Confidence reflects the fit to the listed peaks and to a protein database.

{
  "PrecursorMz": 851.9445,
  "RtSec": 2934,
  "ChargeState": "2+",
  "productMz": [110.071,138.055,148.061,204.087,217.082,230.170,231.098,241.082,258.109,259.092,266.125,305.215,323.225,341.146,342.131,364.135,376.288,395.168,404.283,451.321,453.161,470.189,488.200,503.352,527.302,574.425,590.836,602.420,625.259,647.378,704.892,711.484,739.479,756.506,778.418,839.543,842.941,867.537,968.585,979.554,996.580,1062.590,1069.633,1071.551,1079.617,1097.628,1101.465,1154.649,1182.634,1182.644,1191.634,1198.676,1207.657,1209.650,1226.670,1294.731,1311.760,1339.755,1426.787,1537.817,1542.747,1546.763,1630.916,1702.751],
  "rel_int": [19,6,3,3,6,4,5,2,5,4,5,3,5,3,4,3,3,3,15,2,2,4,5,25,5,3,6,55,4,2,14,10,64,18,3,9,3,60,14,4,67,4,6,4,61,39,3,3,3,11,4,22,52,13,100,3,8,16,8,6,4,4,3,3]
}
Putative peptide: (tmtpro)-VVVHQETEISEE
Match confidence: 99%
Alternatives: none
PTMs: a TMTpro tag on the N-terminus
Calculated monoisotopic mass: 1701.8746 Da
Intensity explained: 80%
Protein match: Protein 4.1 (Epb41, A6ISR5)
Residues: 1017-1028
Measured neutral mass: 1701.874 Da
Residues the ladder does not order: none
Fragment assignments: 110.071 (H immonium), 148.061 (y1), 217.082 (int. SE), 231.098 (int. ET), 258.109 (int. QE), 259.092 (y2-18), 266.125 (int. HQ), 305.215 (cleaved tag), 364.135 (y3), 376.288 (a1), 395.168 (int. HQE), 404.283 (b1), 488.200 (int. QETE), 503.352 (b2), 574.425 (a3), 602.420 (b3), 704.892 (b10-18(2+)), 711.484 (a4), 739.479 (b4), 778.418 (b11(2+)), 839.543 (a5), 842.941 (precursor-18(2+)), 867.537 (b5), 968.585 (a6), 979.554 (b6-17), 996.580 (b6), 1069.633 (a7), 1079.617 (b7-18), 1097.628 (b7), 1101.465 (y9), 1198.676 (a8), 1209.650 (b8-17), 1226.670 (b8), 1311.760 (a9), 1339.755 (b9), 1426.787 (b10), 1537.817 (b11-18)

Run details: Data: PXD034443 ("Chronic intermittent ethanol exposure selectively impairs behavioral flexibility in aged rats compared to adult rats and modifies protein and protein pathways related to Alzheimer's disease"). Origin (species): Rattus norvegicus. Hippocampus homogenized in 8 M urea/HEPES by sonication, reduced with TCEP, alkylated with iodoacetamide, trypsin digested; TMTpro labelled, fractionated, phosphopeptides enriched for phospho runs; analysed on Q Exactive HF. Recorded for this sample: material: hippocampus; time: young adult (8 weeks old at start); tmt mix: ethanol gavage and water gavage rats; fraction: 11. Digestion: trypsin. MS instrument: Q Exactive HF.